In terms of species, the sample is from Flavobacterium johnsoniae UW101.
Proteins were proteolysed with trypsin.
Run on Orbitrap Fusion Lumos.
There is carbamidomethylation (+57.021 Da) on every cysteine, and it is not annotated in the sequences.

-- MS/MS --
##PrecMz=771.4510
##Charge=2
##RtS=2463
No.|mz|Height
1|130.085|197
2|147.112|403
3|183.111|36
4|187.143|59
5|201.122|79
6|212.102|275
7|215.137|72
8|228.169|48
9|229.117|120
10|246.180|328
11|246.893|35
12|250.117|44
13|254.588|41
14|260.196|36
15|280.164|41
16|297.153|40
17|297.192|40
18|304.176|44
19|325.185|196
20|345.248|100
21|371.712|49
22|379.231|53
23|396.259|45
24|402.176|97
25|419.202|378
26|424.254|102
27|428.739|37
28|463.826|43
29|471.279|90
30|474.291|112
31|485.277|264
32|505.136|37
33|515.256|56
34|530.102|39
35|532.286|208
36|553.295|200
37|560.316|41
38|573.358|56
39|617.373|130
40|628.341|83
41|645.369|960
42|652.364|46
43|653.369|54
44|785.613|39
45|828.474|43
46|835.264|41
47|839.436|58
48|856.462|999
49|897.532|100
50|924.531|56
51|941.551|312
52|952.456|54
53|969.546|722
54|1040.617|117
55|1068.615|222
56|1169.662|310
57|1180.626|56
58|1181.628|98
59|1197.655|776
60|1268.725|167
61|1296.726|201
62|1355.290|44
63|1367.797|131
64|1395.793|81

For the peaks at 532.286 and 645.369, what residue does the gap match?
The match is leucine or isoleucine (L/I): gap 113.083, residue mass 113.084.

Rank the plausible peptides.
RFDLIPNLVEVVK
How sure: 0.99

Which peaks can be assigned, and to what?
130.09: y1-NH3; 147.11: y1; 201.12: DL-CO internal; 212.10: PN internal; 228.17: y2-H2O; 229.12: DL internal; 246.18: y2; 304.18: b2; 325.19: IPN internal; 345.25: y3; 371.71: b6++; 402.18: b3-NH3; 419.20: b3; 424.25: PNLV internal; 428.74: b7++; 474.29: y4; 485.28: b8++; 515.26: b4-NH3; 532.29: b4; 553.30: PNLVE internal; 573.36: y5; 617.37: a5; 628.34: b5-NH3; 645.37: b5; 652.36: PNLVEV internal; 828.47: a7; 839.44: b7-NH3; 856.46: b7; 897.53: y8; 941.55: a8; 969.55: b8; 1040.62: a9; 1068.62: b9; 1169.66: a10; 1180.63: b10-NH3; 1197.66: b10; 1268.73: a11; 1296.73: b11; 1367.80: y12-H2O; 1395.79: b12

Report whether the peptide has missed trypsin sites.
1 (after R1).

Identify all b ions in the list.
b2, b3, b4, b5, b6, b7, b8, b9, b10, b11 and b12.

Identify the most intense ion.
m/z 856.462 is identified as b7, representing the first 7 residues (RFDLIPN), charge 1+.

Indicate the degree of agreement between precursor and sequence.
The calculated m/z equals 771.4561; accordingly, the error equals -6.7 ppm.